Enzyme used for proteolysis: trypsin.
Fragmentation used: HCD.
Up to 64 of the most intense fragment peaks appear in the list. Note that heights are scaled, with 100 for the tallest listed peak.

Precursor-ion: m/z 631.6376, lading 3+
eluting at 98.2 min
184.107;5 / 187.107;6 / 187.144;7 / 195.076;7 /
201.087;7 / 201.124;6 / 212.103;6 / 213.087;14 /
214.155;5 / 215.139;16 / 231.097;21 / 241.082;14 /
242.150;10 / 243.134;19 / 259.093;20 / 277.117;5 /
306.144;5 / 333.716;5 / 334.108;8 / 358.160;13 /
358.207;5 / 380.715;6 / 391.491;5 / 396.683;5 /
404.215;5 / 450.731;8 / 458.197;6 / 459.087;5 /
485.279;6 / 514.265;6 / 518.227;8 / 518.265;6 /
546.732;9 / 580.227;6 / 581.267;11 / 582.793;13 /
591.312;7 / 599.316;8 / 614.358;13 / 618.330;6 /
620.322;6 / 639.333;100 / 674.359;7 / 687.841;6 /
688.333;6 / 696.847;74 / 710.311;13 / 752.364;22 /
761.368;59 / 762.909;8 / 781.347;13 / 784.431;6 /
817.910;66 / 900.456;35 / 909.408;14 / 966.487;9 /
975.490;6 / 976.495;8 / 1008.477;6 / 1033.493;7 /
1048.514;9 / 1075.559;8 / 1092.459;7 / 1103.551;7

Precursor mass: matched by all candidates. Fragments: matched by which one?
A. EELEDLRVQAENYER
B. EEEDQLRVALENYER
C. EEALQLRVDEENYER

Candidate A.

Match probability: 99%
Assignments: 639.33 is y10++, 696.85 is y11++, 817.91 is y13++, 761.37 is y12++, 752.36 is y12-H2O++, 231.10 is a2, 259.09 is b2, 243.13 is int EL, 215.14 is int EL-CO, 241.08 is b2-H2O, 909.41 is y7, 582.79 is y9++, 781.35 is y6, 710.31 is y5, 358.16 is int LED, 581.27 is y4, 966.49 is b8-H2O, 201.09 is int AE, 687.84 is y11-H2O++, 688.33 is y11-NH3++, 1008.48 is y8, 514.27 is int EDLR